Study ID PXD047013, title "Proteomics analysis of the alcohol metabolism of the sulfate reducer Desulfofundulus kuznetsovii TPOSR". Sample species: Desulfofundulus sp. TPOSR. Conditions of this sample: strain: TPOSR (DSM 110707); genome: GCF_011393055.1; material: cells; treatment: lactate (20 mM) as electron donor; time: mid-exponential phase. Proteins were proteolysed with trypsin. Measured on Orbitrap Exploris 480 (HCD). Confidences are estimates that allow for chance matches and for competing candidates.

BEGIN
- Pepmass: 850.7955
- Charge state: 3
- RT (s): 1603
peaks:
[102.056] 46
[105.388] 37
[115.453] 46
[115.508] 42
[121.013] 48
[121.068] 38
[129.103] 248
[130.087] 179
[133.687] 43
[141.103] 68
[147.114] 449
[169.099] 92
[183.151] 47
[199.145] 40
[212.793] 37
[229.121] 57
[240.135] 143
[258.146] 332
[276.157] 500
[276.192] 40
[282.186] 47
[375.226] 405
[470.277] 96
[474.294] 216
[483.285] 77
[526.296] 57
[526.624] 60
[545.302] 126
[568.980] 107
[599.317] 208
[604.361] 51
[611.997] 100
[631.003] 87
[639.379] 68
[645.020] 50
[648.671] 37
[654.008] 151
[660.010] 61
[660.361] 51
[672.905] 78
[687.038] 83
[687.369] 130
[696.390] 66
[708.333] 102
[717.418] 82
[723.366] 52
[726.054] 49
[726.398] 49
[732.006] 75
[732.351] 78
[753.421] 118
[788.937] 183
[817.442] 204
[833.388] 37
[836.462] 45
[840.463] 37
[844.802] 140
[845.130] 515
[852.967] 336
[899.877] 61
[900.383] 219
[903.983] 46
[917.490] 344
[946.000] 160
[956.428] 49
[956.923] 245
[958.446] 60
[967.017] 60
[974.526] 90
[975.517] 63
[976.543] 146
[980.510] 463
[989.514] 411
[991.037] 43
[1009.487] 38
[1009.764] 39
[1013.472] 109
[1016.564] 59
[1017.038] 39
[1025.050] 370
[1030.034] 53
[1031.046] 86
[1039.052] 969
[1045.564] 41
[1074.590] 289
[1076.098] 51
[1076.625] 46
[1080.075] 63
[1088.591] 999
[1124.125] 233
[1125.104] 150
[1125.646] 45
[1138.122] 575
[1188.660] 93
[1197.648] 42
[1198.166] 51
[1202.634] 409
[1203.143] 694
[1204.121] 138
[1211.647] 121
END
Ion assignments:
- 147.114: y1+
- 276.157: y2+
- 375.226: y3+
- 474.294: y4+
- 717.418: y7+
- 917.490: y9+
- 974.526: y10+
- 1045.564: y11+
- 976.543: y19++
- 1197.648: y23++
- 470.277: b4+
- 599.317: b5+
- 483.285: b8++
- 639.379: b11++
- 696.390: b12++
- 753.421: b13++
- 788.937: b14++
- 817.442: b15++
- 852.967: b16++
- 946.000: b18++
- 989.514: b19++
- 1039.052: b20++
- 1088.591: b21++
- 1138.122: b22++
- 1202.634: b23++
- 129.103: y1-H2O+
- 130.087: y1-NH3+
- 258.146: y2-H2O+
- 1188.660: y23-H2O++
- 980.510: b19-H2O++
- 1030.034: b20-H2O++
- 1080.075: b21-NH3++
- 844.802: parent-H2O+++
- 845.130: parent-NH3+++
- 199.145: internal VV
- 229.121: internal VE
- 102.056: immonium E
- 1203.143: b23++ iso1
Peptide: RALEEPLRQIANNAGAEGSVVVEK (almost certain)
Modifications: none | Formula: C108H184N34O37 | Precursor error: +3.3 ppm | Share of listed intensity explained: 66% | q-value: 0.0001 | From protein: Chaperonin GroEL (groEL, A0A1M6E6S5) | Measured neutral mass: 2549.365 Da